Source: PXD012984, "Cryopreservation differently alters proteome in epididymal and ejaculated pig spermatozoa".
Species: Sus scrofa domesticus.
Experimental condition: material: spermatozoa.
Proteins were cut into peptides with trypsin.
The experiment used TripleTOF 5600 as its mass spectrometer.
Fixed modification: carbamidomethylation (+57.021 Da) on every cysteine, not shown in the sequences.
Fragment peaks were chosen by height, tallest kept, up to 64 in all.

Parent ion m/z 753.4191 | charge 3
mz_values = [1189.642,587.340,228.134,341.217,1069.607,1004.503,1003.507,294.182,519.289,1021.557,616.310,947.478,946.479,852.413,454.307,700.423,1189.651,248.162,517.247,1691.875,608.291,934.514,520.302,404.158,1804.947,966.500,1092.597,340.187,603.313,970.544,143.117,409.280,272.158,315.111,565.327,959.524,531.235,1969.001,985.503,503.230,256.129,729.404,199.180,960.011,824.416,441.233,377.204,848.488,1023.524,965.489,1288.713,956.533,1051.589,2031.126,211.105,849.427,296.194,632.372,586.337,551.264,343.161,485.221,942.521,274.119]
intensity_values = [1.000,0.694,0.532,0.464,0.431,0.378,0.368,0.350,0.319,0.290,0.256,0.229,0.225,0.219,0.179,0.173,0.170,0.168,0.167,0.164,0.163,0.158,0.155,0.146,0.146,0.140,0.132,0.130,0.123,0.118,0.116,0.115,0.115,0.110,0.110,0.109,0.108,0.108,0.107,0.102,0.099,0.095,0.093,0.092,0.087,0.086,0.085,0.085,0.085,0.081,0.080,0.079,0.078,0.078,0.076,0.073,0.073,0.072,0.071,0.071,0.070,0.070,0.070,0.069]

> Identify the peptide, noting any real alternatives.
LNLILCDKVPASSFLPLETK (secure)

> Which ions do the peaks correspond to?
  211.105 b2-NH3
  228.134 b2
  248.162 y2
  256.129 internal PAS
  340.187 internal PLE
  341.217 b3
  343.161 internal PASS
  377.204 y3
  404.158 internal CDK
  441.233 internal PLET
  454.307 b4
  503.230 internal CDKV
  517.247 internal LCDK
  587.340 y5
  603.313 internal PASSFL
  700.423 y6
  934.514 y8
  959.524 y17 2+
  970.544 b8
  1021.557 y9
  1051.589 b9-H2O
  1069.607 b9
  1092.597 y10
  1189.642 y11
  1288.713 y12
  1691.875 y15
  1804.947 y16
  2031.126 y18